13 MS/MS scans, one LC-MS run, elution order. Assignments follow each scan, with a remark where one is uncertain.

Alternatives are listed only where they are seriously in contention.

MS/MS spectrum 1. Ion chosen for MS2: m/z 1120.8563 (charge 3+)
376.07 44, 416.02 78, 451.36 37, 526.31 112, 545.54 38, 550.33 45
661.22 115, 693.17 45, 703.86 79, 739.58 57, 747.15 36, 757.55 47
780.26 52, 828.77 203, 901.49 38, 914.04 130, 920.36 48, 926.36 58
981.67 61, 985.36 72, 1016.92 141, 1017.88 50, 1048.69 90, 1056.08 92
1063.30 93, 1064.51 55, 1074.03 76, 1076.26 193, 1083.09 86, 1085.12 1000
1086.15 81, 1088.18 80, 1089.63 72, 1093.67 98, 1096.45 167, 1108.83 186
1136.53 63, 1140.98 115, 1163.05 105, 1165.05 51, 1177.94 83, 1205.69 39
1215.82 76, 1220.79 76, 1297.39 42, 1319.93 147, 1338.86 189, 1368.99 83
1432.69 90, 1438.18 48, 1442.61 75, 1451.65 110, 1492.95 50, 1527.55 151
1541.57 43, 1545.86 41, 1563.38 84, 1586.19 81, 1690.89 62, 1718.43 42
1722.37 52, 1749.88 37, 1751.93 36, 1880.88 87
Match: none found

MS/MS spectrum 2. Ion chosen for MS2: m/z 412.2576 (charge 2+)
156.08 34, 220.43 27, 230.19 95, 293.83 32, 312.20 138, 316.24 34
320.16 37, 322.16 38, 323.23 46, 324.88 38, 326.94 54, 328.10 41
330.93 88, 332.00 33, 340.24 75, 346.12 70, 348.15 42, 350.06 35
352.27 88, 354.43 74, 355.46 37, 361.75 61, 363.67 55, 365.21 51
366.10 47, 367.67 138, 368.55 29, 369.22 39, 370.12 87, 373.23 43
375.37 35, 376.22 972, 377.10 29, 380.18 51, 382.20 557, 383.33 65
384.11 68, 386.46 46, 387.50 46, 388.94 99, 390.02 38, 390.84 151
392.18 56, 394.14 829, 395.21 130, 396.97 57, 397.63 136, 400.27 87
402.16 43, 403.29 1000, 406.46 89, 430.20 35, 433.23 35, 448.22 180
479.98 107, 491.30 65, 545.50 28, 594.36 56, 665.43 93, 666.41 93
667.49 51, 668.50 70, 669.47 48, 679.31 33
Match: no reliable match

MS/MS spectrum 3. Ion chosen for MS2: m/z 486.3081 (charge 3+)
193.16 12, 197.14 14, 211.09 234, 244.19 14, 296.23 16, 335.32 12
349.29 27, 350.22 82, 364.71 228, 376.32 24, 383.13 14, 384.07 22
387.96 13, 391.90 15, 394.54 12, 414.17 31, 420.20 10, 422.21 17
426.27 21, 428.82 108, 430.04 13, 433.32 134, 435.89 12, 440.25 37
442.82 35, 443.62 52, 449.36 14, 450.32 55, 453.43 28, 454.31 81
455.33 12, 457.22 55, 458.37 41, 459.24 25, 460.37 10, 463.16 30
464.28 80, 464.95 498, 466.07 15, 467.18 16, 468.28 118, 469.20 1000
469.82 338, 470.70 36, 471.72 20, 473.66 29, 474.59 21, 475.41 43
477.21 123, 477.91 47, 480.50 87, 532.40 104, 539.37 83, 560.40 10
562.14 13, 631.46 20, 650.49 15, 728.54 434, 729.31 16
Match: no confident match

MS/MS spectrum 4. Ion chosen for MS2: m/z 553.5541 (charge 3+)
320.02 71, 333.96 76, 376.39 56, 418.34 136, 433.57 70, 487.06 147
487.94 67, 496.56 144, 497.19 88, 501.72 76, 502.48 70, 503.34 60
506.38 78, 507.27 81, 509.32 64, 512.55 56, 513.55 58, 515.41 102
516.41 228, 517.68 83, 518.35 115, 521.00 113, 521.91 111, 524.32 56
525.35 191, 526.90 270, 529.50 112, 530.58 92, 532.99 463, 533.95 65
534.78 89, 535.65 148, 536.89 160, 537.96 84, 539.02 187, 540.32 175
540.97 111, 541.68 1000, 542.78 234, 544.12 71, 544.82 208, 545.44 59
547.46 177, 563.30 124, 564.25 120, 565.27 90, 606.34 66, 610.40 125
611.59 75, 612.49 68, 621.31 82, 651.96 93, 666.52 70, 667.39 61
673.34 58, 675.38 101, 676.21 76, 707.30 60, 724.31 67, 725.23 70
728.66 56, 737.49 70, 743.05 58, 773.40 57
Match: no confident match

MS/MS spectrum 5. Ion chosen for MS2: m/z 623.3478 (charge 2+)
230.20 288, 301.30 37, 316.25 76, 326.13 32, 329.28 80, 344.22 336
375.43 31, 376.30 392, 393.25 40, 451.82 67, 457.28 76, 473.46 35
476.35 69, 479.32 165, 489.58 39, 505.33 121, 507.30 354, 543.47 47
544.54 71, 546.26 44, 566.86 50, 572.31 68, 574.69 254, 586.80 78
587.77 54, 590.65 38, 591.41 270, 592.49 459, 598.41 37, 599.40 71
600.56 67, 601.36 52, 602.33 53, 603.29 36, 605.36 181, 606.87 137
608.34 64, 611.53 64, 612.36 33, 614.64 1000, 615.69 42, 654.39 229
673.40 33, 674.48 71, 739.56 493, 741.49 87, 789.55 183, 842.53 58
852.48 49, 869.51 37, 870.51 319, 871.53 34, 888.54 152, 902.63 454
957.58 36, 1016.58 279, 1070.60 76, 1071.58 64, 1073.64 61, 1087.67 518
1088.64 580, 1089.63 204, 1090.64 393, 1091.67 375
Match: unassigned

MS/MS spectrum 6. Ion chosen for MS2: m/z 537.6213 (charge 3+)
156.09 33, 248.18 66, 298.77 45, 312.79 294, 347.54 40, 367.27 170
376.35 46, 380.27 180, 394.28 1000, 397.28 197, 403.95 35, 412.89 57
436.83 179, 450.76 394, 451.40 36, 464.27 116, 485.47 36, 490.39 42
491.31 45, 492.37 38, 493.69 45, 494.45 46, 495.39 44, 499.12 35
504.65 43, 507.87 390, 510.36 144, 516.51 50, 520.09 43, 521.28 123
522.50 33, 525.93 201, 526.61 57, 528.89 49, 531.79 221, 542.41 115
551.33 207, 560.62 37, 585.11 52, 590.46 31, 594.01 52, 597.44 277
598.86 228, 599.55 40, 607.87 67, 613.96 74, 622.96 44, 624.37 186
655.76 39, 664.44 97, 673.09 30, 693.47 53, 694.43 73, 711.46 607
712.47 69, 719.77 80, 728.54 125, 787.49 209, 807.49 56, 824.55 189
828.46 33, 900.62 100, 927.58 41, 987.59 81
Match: [Acetyl]-GPSC[Carbamidomethyl]PVFLSFTK[TMT6plex]
P(correct): 0.40
Annotation:
312.79	y3 2+
376.35	y1
394.28	b7 2+
450.76	b8 2+
494.45	b9 2+
531.79	precursor-H2O 3+
624.37	y3
664.44	y9 2+
693.47	y4-H2O
694.43	y4-NH3
711.46	y4
712.47	y4 isotope
787.49	b7
824.55	y5
900.62	b8
987.59	b9

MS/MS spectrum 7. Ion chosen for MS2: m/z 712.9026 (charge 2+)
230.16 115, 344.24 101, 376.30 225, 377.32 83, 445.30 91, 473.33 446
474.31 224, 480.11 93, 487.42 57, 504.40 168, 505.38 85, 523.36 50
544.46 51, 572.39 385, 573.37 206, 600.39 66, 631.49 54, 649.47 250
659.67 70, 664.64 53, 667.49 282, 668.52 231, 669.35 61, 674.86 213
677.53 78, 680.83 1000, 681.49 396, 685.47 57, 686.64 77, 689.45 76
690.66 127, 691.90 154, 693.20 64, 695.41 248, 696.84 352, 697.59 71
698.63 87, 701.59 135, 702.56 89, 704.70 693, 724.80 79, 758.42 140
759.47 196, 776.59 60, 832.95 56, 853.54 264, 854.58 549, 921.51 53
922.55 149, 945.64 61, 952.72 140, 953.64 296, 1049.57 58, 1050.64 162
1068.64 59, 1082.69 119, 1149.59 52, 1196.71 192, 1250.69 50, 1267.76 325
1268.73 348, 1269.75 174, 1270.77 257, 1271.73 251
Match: [TMT6plex]-NEVWYQK[TMT6plex]
P(correct): 0.90
Precursor error: +2.9 ppm
Matched intensity: 24%
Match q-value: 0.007
Annotation:
344.24	b1
376.30	y1
377.32	y1 isotope
445.30	a2
473.33	b2
487.42	y2-NH3
504.40	y2
544.46	a3
572.39	b3
649.47	y3-H2O
667.49	y3
758.42	b4
853.54	y4
921.51	b5
952.72	y5
1049.57	b6

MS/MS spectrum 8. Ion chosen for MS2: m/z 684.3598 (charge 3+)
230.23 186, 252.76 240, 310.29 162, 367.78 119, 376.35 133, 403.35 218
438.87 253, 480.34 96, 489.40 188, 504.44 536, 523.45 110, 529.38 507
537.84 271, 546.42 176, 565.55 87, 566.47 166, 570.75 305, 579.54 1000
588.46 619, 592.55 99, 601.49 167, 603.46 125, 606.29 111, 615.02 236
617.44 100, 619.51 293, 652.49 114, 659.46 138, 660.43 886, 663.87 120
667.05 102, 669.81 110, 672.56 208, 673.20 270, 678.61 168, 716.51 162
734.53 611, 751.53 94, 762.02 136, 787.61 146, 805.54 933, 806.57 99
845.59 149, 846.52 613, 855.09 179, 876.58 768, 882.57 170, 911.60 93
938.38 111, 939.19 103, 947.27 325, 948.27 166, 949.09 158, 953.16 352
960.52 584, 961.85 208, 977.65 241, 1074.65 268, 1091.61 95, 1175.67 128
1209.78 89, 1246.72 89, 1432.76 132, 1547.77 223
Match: unknown

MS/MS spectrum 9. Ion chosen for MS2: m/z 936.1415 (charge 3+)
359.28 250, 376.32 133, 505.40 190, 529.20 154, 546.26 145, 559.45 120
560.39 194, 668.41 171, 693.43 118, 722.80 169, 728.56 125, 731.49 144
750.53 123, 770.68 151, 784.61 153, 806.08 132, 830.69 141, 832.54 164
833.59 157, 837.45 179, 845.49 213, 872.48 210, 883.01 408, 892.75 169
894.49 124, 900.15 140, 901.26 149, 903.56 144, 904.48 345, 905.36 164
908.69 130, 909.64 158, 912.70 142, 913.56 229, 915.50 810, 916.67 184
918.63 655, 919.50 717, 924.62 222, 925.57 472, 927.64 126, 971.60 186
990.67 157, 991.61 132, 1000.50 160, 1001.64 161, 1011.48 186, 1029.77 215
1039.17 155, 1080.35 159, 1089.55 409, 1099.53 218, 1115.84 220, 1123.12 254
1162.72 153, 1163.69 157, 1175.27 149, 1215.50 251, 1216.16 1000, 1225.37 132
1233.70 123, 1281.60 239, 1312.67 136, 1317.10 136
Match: not identified

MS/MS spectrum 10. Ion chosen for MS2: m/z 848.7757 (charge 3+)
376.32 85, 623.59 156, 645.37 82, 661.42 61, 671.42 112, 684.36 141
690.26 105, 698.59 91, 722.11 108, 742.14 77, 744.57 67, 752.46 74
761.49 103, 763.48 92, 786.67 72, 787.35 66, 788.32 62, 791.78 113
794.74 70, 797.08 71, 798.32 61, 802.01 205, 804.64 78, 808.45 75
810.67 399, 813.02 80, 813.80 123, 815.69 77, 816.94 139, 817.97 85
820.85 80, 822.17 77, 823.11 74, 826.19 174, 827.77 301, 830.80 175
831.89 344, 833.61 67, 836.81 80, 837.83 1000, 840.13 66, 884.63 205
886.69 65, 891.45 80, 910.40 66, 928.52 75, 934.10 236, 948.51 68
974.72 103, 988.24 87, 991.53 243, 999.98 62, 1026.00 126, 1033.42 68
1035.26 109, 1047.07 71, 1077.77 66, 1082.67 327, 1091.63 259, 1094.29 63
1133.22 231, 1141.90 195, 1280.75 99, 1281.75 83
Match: none found

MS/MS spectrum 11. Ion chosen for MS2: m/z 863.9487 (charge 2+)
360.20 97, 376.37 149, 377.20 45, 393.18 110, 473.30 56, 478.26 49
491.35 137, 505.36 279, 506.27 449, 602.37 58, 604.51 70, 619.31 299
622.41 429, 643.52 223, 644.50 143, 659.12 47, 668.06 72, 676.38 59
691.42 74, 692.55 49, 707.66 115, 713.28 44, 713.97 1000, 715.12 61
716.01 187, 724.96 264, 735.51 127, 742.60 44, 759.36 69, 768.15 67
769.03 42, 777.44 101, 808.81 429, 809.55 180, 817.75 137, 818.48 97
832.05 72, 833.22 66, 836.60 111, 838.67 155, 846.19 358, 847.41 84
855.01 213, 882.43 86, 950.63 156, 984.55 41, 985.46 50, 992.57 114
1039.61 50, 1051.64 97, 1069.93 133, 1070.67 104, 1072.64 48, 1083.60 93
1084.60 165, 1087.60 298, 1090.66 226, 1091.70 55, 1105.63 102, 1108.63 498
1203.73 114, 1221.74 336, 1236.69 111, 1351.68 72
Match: no peptide assigned

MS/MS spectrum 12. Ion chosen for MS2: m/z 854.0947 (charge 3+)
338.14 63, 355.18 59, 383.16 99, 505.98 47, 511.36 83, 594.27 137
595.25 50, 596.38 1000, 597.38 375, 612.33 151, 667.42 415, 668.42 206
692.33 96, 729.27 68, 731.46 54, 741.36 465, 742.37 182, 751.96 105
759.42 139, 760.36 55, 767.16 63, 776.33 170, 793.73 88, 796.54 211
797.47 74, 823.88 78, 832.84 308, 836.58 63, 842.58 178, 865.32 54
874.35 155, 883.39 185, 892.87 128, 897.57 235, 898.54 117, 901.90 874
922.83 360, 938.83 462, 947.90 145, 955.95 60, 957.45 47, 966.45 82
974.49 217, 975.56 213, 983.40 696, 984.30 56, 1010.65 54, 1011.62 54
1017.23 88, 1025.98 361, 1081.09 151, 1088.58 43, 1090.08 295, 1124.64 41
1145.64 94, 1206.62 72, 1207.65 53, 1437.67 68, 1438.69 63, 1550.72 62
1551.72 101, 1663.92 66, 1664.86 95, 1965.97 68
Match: no peptide assigned

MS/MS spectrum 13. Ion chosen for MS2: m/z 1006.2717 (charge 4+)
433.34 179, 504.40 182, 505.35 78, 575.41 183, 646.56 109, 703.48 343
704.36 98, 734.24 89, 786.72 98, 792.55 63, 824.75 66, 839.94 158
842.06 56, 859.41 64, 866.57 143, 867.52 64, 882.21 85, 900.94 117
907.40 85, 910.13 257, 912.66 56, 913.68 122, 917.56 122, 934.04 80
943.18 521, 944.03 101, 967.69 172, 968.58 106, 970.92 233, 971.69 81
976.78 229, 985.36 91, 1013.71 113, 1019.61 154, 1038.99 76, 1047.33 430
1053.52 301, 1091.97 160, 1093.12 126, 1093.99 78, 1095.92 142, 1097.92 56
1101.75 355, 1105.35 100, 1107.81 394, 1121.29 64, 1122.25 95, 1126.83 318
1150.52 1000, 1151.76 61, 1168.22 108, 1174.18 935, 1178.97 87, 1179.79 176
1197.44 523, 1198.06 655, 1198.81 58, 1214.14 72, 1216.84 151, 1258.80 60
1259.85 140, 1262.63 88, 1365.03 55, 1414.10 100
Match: no confident match

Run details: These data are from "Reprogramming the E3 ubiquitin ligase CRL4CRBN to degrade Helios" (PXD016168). Taxonomy: Homo sapiens. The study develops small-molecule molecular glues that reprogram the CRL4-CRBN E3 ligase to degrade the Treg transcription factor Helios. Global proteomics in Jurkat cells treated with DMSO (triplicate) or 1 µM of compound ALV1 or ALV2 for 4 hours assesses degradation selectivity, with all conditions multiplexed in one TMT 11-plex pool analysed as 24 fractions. Sample conditions: run type: fraction series; strain: Jurkat; material: cells; health: T-cell acute lymphoblastic leukemia cell line; time: 4 hours; tmt channels: vehicle (DMSO) x3, ALV1 1 µM, ALV2 1 µM; fraction: 13. Proteins were subjected to digestion with trypsin. The fragmentation method was CID, and the measurements were made on Orbitrap Fusion Lumos. The fragment scans are low resolution (about ±0.5 m/z).